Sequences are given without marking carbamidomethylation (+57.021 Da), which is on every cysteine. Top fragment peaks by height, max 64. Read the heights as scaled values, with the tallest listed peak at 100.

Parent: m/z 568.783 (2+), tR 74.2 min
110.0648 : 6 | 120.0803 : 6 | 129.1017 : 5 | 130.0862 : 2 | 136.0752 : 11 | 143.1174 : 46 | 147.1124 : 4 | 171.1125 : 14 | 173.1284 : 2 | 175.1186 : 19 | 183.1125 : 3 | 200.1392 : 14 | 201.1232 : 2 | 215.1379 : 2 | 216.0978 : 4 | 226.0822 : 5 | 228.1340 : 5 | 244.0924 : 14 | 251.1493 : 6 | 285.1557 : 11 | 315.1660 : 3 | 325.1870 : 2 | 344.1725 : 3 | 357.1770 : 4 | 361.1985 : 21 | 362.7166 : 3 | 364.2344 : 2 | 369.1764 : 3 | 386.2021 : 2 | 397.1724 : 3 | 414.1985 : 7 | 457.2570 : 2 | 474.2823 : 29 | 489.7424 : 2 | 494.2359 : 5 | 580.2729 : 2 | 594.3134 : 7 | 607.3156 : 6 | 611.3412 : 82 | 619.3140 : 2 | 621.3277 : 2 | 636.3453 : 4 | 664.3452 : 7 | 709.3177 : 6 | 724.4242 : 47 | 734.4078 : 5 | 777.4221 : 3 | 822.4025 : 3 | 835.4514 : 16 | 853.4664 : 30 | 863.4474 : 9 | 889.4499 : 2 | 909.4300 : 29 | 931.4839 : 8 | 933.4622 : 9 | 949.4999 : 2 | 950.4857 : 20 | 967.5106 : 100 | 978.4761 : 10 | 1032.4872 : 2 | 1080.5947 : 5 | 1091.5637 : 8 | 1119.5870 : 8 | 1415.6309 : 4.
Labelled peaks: 909.4300 y7+ | 175.1186 y1+ | 200.1392 a2+ | 120.0803 imm(F) | 709.3177 y5+ | 228.1340 b2+ | 315.1660 b3+ | 822.4025 y6+ | 580.2729 y4+
First choice: NISLEEFER
Certainty: 90%
Modifications: none
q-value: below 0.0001
Precursor neutral mass: 1135.551 Da

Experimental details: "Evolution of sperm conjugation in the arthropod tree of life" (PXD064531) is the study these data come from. Experimental condition: organism: Cuerna striata; material: spermatostyles (pooled from several males); extract: SDS-PAGE gel slice, in-gel tryptic digest; fraction: gel slice 2. Proteolytic enzyme: trypsin. Spectra from Orbitrap Fusion Lumos.